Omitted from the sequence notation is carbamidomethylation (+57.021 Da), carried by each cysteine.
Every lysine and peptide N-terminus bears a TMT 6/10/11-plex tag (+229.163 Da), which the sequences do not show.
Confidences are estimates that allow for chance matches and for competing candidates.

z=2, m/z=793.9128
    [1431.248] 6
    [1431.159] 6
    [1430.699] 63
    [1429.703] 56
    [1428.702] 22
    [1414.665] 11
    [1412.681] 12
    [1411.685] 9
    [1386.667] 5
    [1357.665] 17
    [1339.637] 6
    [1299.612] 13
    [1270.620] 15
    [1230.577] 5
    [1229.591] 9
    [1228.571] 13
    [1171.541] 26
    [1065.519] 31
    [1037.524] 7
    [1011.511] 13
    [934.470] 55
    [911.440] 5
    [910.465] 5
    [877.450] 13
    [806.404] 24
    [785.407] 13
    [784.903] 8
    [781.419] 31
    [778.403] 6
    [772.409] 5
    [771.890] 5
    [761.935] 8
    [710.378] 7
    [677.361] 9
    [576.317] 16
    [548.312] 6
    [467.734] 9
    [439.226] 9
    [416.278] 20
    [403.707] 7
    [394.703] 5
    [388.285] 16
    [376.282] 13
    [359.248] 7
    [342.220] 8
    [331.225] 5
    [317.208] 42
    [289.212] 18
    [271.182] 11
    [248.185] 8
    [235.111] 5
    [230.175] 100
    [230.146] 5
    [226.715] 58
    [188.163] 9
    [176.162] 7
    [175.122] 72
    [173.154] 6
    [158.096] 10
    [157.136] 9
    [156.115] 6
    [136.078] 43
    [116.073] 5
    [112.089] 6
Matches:
#1 SVCTEAGMYAIR, high
Modifications: only the fixed ones
Chemical formula: C64[13C]4H112N17[15N]O21S2
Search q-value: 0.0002
Taxon: Arabidopsis thaliana
Order not fixed by the main ion series: none
Fragment matches: 112.089 imm(R-NH3), 136.078 imm(Y), 158.096 y1-NH3, 175.122 y1, 230.175 whole tag, 235.111 internal YA, 271.182 y2-NH3, 289.212 a1, 317.208 b1, 342.220 y3-NH3, 359.248 y3, 388.285 a2, 416.278 b2, 548.312 a3, 576.317 b3, 677.361 b4, 710.378 y6, 778.403 a5, 781.419 y7, 784.903 prec-H2O++, 785.407 prec-NH3++, 806.404 b5, 877.450 b6, 910.465 y8, 934.470 b7, 1011.511 y9, 1037.524 a8, 1065.519 b8, 1171.541 y10, 1228.571 b9, 1229.591 b9 13C, 1230.577 b9 13C2, 1270.620 y11, 1299.612 b10, 1412.681 b11

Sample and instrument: The sample originates from Arabidopsis thaliana. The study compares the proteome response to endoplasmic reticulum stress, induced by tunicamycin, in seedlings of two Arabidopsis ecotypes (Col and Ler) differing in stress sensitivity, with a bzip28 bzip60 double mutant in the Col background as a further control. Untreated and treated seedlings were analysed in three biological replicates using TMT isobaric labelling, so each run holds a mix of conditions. Sample details: material: whole seedlings. Protease used: trypsin. Which instrument and fragmentation? Q Exactive and HCD.